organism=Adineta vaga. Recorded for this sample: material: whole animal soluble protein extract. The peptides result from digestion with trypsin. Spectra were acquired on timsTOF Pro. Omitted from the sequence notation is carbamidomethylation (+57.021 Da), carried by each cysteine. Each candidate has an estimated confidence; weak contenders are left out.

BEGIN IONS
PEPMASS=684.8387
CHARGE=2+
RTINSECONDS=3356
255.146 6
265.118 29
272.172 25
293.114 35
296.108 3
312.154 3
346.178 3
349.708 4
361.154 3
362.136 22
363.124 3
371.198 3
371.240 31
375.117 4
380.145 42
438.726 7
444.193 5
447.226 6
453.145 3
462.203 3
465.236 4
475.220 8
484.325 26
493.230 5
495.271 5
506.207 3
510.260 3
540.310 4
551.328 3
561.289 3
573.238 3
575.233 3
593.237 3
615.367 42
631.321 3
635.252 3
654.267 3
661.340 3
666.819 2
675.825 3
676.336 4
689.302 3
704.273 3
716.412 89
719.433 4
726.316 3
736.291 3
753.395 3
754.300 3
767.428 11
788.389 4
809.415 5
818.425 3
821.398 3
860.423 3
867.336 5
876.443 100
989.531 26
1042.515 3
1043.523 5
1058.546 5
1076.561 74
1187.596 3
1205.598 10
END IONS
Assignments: 255.146 (y2-17); 265.118 (a2); 272.172 (y2); 293.114 (b2); 346.178 (internal TMI); 349.708 (y6-18(2+)); 361.154 (internal SLC); 362.136 (b3-18); 371.240 (y3); 380.145 (b3); 438.726 (y7(2+)); 462.203 (internal SLCT); 465.236 (a4); 475.220 (b4-18); 484.325 (y4); 493.230 (b4); 495.271 (y8(2+)); 506.207 (internal LCTM); 615.367 (y5); 635.252 (b5-18); 675.825 (prec-18(2+)); 716.412 (y6); 736.291 (b6-18); 867.336 (b7-18); 876.443 (y7); 989.531 (y8); 1058.546 (y9-18); 1076.561 (y9); 1187.596 (y10-18); 1205.598 (y10)
Peptide call: YESLCTMIVPR
Assignment confidence: very strong, 99%
PTMs: only the fixed ones
Calculated mass: 1367.6577 Da
Intensity explained: 84%
Neutral mass: 1367.663 Da